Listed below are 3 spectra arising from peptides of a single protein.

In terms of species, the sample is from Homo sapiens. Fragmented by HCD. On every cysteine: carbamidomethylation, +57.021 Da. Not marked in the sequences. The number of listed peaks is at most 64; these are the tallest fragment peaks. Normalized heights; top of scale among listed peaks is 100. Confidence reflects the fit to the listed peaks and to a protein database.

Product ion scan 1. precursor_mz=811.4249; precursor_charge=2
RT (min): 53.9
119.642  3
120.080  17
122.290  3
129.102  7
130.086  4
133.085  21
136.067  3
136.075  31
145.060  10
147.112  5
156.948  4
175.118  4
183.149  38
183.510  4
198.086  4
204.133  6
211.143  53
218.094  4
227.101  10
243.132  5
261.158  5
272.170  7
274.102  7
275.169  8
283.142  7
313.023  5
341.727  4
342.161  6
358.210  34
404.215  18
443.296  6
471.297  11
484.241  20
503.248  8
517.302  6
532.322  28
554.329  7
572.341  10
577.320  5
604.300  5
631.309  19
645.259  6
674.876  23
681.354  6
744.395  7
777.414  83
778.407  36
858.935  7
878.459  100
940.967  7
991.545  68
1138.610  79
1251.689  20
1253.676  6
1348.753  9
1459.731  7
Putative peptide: SGQ(deam)PLFLTPYIEAGK
Chance of being right: 99%
Labelled peaks: 120.080 is Imm-F; 129.102 is y1-H2O; 130.086 is y1-NH3; 136.075 is Imm-Y; 145.060 is b2; 147.112 is y1; 183.149 is internal PL-CO; 204.133 is y2; 211.143 is internal PL; 227.101 is internal Q(deam)P; 243.132 is internal IE; 261.158 is internal LF; 274.102 is b3; 275.169 is y3; 358.210 is internal PLF; 404.215 is y4; 471.297 is internal PLFL; 484.241 is b5; 503.248 is internal PYIE; 517.302 is y5; 572.341 is internal PLFLT; 631.309 is b6; 674.876 is y12++; 744.395 is b7; 777.414 is y7; 878.459 is y8; 991.545 is y9; 1138.610 is y10; 1251.689 is y11; 1348.753 is y12

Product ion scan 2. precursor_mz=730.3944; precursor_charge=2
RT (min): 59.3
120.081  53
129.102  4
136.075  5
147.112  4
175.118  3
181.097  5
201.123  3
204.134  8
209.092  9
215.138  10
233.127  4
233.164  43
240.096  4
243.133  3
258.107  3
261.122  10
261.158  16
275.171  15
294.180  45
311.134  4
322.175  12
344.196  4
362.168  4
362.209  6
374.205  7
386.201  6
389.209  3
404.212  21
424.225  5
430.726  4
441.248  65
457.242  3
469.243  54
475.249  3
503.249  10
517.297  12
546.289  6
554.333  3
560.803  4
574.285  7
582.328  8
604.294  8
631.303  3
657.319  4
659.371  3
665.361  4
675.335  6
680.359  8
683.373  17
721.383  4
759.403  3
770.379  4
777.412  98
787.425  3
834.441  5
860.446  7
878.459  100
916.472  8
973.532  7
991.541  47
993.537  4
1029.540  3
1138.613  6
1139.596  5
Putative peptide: (pyro)-QPLFLTPYIEAGK
Chance of being right: 99%
Labelled peaks: 120.081 is Imm-F; 129.102 is y1-H2O; 136.075 is Imm-Y; 147.112 is y1; 181.097 is a2; 204.134 is y2; 209.092 is b2; 215.138 is internal LT; 233.127 is internal PY-CO; 233.164 is internal LF-CO; 243.133 is internal IE; 261.122 is internal PY; 261.158 is internal LF; 275.171 is y3; 294.180 is a3; 322.175 is b3; 344.196 is internal FLT-H2O; 362.168 is internal TPY; 362.209 is internal FLT; 374.205 is internal PYI; 386.201 is y4-H2O; 389.209 is y7++; 404.212 is y4; 430.726 is y8-H2O++; 441.248 is a4; 469.243 is b4; 503.249 is internal PYIE; 517.297 is y5; 554.333 is a5; 560.803 is y10-H2O++; 574.285 is internal PYIEA; 582.328 is b5; 631.303 is internal PYIEAG; 665.361 is b6-H2O; 680.359 is y6; 683.373 is b6; 721.383 is prec-H2O++; 759.403 is y7-H2O; 777.412 is y7; 860.446 is y8-H2O; 878.459 is y8; 973.532 is y9-H2O; 991.541 is y9; 1138.613 is y10
Likely interfering peptide: EQALQEAMEQLEQLELER [z=3] - 175.118 is y1; 258.107 is b2; 546.289 is y4; 659.371 is y5; 787.425 is y6; 916.472 is y7

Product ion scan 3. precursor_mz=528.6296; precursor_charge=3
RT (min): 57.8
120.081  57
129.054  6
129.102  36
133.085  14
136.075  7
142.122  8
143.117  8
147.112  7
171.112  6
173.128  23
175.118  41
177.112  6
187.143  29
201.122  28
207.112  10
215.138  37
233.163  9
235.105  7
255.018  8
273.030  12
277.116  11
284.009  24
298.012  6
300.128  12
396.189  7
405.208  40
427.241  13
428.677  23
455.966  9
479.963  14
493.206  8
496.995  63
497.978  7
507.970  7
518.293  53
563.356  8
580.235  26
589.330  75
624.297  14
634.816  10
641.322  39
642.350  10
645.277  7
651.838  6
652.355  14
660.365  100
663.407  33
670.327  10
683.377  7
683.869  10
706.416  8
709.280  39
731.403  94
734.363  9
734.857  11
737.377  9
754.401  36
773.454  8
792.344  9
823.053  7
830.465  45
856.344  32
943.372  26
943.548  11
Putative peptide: NGQLDIIVAAALTER
Chance of being right: 99%
Labelled peaks: 143.117 is internal VA-CO; 171.112 is internal VA; 175.118 is y1; 187.143 is internal LT-CO; 215.138 is internal LT; 300.128 is b3; 396.189 is b4-NH3; 405.208 is y3; 518.293 is y4; 589.330 is y5; 624.297 is b6-NH3; 641.322 is b6; 642.350 is y6-H2O; 660.365 is y6; 731.403 is y7; 737.377 is b7-NH3; 754.401 is b7; 830.465 is y8; 943.548 is y9

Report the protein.
Probable serine carboxypeptidase CPVL (CPVL, Q9H3G5).

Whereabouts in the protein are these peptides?
SGQPLFLTPYIEAGK (39-53), QPLFLTPYIEAGK (41-53), NGQLDIIVAAALTER (384-398).

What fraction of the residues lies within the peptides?
Covered: 30 of 476 residues = 6%.